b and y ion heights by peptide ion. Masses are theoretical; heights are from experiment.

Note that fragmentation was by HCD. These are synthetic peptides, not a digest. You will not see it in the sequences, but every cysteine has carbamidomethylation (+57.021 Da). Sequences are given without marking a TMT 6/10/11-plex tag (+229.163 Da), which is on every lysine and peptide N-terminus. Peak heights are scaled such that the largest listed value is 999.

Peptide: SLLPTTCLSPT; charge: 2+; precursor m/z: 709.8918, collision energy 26
```
1202.665	999 b9
217.118	749 y2
543.370	270 b3
1115.633	230 b8
1002.549	210 b7
842.518	110 b6
304.150	100 y3
741.471	100 b5
```

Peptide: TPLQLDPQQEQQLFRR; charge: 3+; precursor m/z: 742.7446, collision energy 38
```
665.355	999 y10 2+
331.218	250 b1
897.524	190 b6
175.119	150 y1
669.413	120 b4
541.355	100 b3
424.248	40 y6 2+
782.497	30 b5
948.507	30 y15 2+
552.799	20 y8 2+
616.828	20 y9 2+
847.490	10 y6
1329.702	10 y10
```

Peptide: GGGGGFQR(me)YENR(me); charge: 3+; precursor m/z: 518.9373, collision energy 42
```
515.278	999 b5
303.178	629 y2
189.135	569 y1
595.283	519 y4
662.346	350 b6
458.256	290 b4
432.220	200 y3
626.817	150 b10 2+
790.405	130 b7
401.235	100 b3
683.839	90 b11 2+
480.764	80 b8 2+
287.192	70 b1
634.810	60 y11 2+
344.213	50 b2
383.204	30 y5 2+
562.296	30 b9 2+
447.233	20 y6 2+
577.789	20 y9 2+
298.145	10 y4 2+
549.278	10 y8 2+
```

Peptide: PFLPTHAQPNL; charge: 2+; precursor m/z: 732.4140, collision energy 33
```
561.319	999 b8 2+
343.198	859 y3
461.771	769 b6 2+
497.290	759 b7 2+
587.375	569 b3
785.476	420 b5
1121.630	340 b8
922.535	230 b6
246.145	210 y2
993.572	190 b7
474.291	170 b2
666.867	130 b10 2+
471.256	40 y4
609.845	40 b9 2+
684.428	30 b4
877.453	30 y8
679.352	20 y6
```

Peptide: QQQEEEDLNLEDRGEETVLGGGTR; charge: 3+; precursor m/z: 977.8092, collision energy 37
```
908.463	999 y17 2+
616.323	870 y12 2+
1116.501	629 b7
358.229	481 b1
1075.538	370 y11
175.119	333 y1
673.837	333 y13 2+
486.287	296 b2
743.389	278 b4
614.346	259 b3
760.431	240 y8
447.231	222 y5
872.431	222 b5
560.315	185 y6
889.474	185 y9
1343.628	185 b9
1001.474	148 b6
965.977	130 y18 2+
1086.498	130 b16 2+
1137.022	130 b17 2+
1229.585	130 b8
1379.154	130 b23 2+
659.383	111 y7
957.456	111 b14 2+
1030.498	111 y19 2+
1095.019	111 y20 2+
1186.556	111 b18 2+
1287.599	92 y23 2+
390.210	74 y4
794.900	74 y15 2+
851.921	74 y16 2+
1018.516	74 y10
1021.977	74 b15 2+
1159.541	74 y21 2+
1223.570	74 y22 2+
1231.639	74 y12
333.188	55 y3
928.945	55 b13 2+
1700.781	55 b12
276.167	37 y2
738.358	37 y14 2+
1243.098	37 b19 2+
1271.609	37 b20 2+
1328.630	37 b22 2+
1456.712	37 b10
1585.754	37 b11
1300.120	19 b21 2+
1346.666	19 y13
```

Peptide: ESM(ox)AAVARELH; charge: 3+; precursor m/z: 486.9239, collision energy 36
```
156.077	999 y1
625.342	480 y5
724.410	390 y6
593.280	310 b3
446.245	290 b2
595.805	290 b9 2+
664.317	270 b4
795.447	170 y7
269.161	150 y2
652.348	140 b10 2+
362.709	100 y6 2+
735.354	100 b5
359.213	90 b1
398.227	80 y7 2+
531.284	70 b8 2+
554.305	70 y4
866.484	60 y8
313.174	40 y5 2+
433.746	40 y8 2+
277.656	20 y4 2+
834.423	10 b6
```

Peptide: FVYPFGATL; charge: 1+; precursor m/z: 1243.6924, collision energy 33
```
639.370	999 b3
476.307	989 b2
377.239	559 b1
605.329	200 y6
940.513	110 b6
883.492	100 b5
768.393	90 y7
1011.550	90 b7
736.423	40 b4
1112.598	40 b8
233.150	20 y2
```

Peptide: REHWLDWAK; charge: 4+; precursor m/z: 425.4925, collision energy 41
```
376.276	999 y1
533.785	529 b6 2+
447.313	460 y2
326.690	260 b3 2+
419.730	240 b4 2+
652.373	130 b3
476.272	110 b5 2+
258.161	60 b2 2+
386.271	60 b1
515.314	60 b2
838.452	30 b4
193.639	20 b1 2+
280.156	20 b4 3+
633.392	20 y3
1066.563	20 b6
```

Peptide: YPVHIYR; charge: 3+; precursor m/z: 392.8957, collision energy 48
```
393.234	999 b1
175.119	569 y1
338.182	170 y2
451.266	160 y3
490.286	140 b2
588.325	50 y4
589.355	50 b3
294.666	30 y4 2+
784.446	10 y6
```

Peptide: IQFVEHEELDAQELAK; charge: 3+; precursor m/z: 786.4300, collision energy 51
```
471.313	999 b2
618.381	819 b3
846.492	490 b5
343.254	460 b1
717.450	390 b4
376.276	230 y1
447.313	200 y2
689.440	170 y4
492.279	100 b6 2+
560.397	80 y3
556.801	30 b7 2+
621.322	10 b8 2+
817.498	10 y5
```

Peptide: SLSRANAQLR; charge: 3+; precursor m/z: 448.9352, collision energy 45
```
175.119	999 y1
317.202	370 b1
430.286	310 b2
672.379	210 y6
429.753	170 b6 2+
601.342	160 y5
487.299	140 y4
517.318	120 b3
416.262	100 y3
288.203	90 y2
337.213	60 b4 2+
465.272	40 b7 2+
529.301	30 b8 2+
```

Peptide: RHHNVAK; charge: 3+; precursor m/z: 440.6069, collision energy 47
```
376.276	999 y1
447.313	809 y2
387.720	500 b4 2+
386.271	450 b1
546.381	210 y3
330.698	180 b3 2+
660.424	170 y4
523.330	100 b2
262.169	50 b2 2+
774.432	50 b4
193.639	40 b1 2+
437.254	40 b5 2+
399.245	30 y5 2+
797.483	30 y5
```

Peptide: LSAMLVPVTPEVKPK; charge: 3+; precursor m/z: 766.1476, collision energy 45
```
632.364	999 b4
473.328	709 y2
745.448	669 b5
501.323	609 b3
430.286	220 b2
844.516	220 b6
343.254	180 b1
376.276	150 y1
578.379	90 y6 2+
830.586	60 y3
1155.750	60 y6
465.331	40 y4 2+
628.903	30 y7 2+
929.655	30 y4
415.797	10 y3 2+
529.852	10 y5 2+
726.963	10 y9 2+
1058.697	10 y5
1256.798	10 y7
```